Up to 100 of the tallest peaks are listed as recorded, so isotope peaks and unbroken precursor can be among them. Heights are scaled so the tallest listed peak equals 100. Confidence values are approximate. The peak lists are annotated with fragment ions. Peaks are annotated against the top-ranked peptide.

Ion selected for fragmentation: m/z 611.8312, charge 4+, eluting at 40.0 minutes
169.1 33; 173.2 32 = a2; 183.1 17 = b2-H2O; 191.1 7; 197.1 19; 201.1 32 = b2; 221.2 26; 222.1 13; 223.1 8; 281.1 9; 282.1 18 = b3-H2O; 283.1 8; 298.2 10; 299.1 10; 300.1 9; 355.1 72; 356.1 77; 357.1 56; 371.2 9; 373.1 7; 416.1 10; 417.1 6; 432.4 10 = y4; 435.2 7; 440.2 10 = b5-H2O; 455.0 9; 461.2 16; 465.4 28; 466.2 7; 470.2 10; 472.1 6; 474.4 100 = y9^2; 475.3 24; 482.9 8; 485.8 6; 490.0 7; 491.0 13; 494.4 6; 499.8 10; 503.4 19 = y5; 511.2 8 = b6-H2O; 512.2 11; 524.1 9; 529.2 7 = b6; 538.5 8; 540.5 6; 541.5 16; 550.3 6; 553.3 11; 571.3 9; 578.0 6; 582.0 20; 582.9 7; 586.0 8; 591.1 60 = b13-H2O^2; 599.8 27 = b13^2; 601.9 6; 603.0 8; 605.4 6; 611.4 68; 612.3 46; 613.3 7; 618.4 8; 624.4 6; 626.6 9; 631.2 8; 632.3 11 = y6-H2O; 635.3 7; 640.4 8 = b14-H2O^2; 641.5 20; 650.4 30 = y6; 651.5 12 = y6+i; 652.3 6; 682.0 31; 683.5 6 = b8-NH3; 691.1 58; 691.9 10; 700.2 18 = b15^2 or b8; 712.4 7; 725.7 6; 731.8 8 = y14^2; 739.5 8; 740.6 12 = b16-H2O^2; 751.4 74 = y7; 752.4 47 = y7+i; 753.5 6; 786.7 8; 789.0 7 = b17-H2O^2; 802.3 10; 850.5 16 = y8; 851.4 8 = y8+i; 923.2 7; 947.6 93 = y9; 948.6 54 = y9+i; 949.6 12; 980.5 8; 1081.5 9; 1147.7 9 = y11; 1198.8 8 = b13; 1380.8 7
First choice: VTVGTANGKPGDTVTVPVTFADVAK (very strong, 99%)
PTMs: none
Elemental formula: C108H178N28O36
Precursor error: -0.1 ppm
Share of listed intensity explained: 42%
Backbone bonds with an ion: 11 of 24
From protein: Cellulosome anchoring protein cohesin region (Ccel_0728, B8I7V0)
Neutral mass: 2443.296 Da
Order not fixed by the main ion series: V1-T2, V3-A6, N7-G11, D12-T13, T15-V16, D22-K25

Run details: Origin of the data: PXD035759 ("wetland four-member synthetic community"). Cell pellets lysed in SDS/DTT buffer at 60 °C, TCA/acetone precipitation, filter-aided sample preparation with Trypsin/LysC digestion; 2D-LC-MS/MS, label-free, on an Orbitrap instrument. Proteins were proteolysed with trypsin. Acquisition: HCD on LTQ Orbitrap Elite. Fragment m/z values are accurate only to about 0.5.